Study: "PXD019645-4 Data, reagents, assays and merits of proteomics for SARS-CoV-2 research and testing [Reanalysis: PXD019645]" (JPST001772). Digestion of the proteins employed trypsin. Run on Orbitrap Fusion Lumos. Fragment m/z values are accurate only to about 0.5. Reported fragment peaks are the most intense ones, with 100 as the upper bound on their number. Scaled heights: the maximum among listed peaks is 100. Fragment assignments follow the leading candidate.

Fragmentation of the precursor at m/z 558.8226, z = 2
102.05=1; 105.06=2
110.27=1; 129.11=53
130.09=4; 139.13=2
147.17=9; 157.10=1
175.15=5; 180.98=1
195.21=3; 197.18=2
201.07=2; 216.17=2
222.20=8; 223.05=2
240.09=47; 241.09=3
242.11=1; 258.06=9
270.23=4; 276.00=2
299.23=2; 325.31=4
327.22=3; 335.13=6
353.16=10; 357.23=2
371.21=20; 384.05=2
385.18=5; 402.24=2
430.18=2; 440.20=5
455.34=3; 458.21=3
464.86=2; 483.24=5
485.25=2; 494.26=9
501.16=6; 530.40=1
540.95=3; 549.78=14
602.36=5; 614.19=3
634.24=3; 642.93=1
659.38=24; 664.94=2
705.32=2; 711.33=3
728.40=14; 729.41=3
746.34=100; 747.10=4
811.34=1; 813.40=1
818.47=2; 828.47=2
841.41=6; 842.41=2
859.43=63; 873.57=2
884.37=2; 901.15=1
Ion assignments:
* 175.15 = y1 +R
* 402.24 = y3 +NI
* 501.16 = y4 +V
* 602.36 = y5 +T
* 659.38 = y6 +G
* 746.34 = y7 +S
* 859.43 = y8 +I
* 494.26 = y9^2+ +K
* 258.06 = b2 +EK
* 371.21 = b3 +I
* 458.21 = b4 +S
* 270.23 = y2-H2O
* 385.18 = y3-NH3
* 483.24 = y4-H2O
* 728.40 = y7-H2O
* 841.41 = y8-H2O
* 240.09 = b2-H2O
* 353.16 = b3-H2O
* 440.20 = b4-H2O
* 549.78 = precursor-H2O^2+
Top hit: EKISGTVNIR
Match probability: 99%
Modified residues: none
Error: +0.7 ppm
Matched intensity: 69%
Bond coverage: 8 of 9
Measured neutral mass: 1115.631 Da
Residues whose order the peaks leave open: N8-I9